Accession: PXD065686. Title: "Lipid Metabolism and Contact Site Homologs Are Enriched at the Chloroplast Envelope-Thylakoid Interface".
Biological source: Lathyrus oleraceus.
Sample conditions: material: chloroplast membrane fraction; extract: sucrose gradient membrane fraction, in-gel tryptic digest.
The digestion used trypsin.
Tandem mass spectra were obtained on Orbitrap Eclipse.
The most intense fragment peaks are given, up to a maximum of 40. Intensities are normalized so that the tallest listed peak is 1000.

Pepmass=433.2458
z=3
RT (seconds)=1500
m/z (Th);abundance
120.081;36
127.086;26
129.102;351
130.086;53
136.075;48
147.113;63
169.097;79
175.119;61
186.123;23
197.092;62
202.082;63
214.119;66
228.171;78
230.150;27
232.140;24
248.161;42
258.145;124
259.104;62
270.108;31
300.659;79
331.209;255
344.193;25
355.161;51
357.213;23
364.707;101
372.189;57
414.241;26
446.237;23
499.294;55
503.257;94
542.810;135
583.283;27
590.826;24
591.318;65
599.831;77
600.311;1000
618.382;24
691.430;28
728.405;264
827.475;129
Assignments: y(1) +R at 175.119, y(2) +G at 232.140, y(3) +V at 331.209, y(4) +D at 446.237, y(5) +G at 503.257, y(6) +P at 600.311, y(6)++ at 300.659, y(7) +K at 728.405, y(7)++ at 364.707, y(8) +V at 827.475, y(8)++ at 414.241, y(10)++ +GL at 499.294, y(11)++ +S at 542.810, y(12)++ +N at 599.831, b(2) +VN at 214.119, y(6)-NH3 at 583.283, y(12)-H2O++ at 590.826, y(12)-NH3++ at 591.318, b(2)-NH3 at 197.092, a(2) at 186.123, int NS at 202.082, int VK at 228.171, int SGL at 258.145, int NSG at 259.104, int PGD at 270.108, int SGLV at 357.213, int NSGL at 372.189
Potential peptides:
1) VNSGLVKPGDVGR	99%
Formula: C55H96N18O18
Theoretical neutral mass: 1296.7150 Da
Precursor error: +0.4 ppm
Share of listed intensity explained: 78%
Cleavages seen: 11 of 12
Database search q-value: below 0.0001
Protein: Chlororespiratory reduction 42 (KIW84_053218, A0A9D5AIH4)
Stretches of unproven order: G4-L5